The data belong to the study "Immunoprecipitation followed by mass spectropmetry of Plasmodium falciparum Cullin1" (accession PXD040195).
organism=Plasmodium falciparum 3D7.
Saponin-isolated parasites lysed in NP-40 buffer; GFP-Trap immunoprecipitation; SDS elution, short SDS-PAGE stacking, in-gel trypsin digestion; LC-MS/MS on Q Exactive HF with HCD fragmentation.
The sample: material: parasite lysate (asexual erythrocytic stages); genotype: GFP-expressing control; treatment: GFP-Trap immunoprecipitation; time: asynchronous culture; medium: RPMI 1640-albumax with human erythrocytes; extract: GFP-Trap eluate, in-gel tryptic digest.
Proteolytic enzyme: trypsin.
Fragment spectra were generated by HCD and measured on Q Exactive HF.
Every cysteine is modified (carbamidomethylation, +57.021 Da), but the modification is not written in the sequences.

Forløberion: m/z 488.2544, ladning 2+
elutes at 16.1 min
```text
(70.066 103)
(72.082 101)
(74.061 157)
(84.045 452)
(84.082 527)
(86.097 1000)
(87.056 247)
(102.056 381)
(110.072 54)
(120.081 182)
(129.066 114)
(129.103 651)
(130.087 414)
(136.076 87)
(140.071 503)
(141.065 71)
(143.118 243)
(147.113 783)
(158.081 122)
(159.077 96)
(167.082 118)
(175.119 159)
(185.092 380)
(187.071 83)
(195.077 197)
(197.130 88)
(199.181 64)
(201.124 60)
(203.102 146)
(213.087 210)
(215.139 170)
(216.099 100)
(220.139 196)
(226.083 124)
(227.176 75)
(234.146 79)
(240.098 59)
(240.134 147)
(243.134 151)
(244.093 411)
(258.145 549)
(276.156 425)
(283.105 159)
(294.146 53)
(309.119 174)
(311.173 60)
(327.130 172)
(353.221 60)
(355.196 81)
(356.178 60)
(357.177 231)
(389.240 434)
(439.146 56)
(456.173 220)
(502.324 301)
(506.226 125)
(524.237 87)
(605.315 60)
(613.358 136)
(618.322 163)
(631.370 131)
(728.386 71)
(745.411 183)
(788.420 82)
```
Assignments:
y1 147.113
y2 276.156
y3 389.240
y4 502.324
y5 631.370
y6 745.411
y1-H2O 129.103
y1-NH3 130.087
y2-H2O 258.145
y5-H2O 613.358
y6-NH3 728.386
b2-H2O 213.087
b3-H2O 327.130
b4-H2O 456.173
a1 102.056
a2 203.102
int. LL-CO 199.181
int. EL-CO 215.139
int. TN 216.099
int. NE-H2O 226.083
int. LL 227.176
int. EL 243.134
int. NE 244.093
int. NEL 357.177
Imm-T 74.061
Imm-E-H2O 84.045
Imm-K-NH3 84.082
Imm-L/I 86.097
Imm-N 87.056
Suggested sequence: ETNELLEK 0.99
Elemental formula: C41H70N10O17; Error: +2.3 ppm; Share of listed intensity explained: 67%; Organism: Plasmodium falciparum; Neutral mass: 974.494 Da; Order taken from the database: E1-T2